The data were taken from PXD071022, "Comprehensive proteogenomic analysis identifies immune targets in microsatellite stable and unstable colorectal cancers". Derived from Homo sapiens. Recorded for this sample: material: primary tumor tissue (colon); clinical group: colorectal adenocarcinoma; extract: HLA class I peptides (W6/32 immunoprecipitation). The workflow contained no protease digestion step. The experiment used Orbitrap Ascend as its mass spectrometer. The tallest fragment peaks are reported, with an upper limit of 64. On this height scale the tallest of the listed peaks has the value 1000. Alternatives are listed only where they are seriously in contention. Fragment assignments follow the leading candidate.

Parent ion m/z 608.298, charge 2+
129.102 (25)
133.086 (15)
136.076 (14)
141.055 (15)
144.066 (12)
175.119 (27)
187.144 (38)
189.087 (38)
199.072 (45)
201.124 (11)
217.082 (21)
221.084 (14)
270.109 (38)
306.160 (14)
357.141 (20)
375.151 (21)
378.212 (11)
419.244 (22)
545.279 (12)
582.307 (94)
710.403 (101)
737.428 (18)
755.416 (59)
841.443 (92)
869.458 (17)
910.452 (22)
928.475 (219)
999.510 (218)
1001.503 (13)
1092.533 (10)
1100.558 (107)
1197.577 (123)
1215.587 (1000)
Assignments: 136.076 [Imm-Y]; 175.119 [y1]; 189.087 [a2]; 199.072 [b2-H2O]; 217.082 [b2]; 270.109 [b3-H2O]; 306.160 [y2]; 357.141 [b4-H2O]; 375.151 [b4]; 419.244 [y3]; 582.307 [y4]; 710.403 [y5]; 841.443 [y6]; 928.475 [y7]; 999.510 [y8]; 1100.558 [y9]; 1215.587 [precursor]
Peptide matches:
  DTASMKYIMR | 0.99
PTMs: none
Calculated mass: 1214.5788 Da
Bond coverage: 9 of 9
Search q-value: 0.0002
Protein's organism: Homo sapiens
Observed mass: 1214.581 Da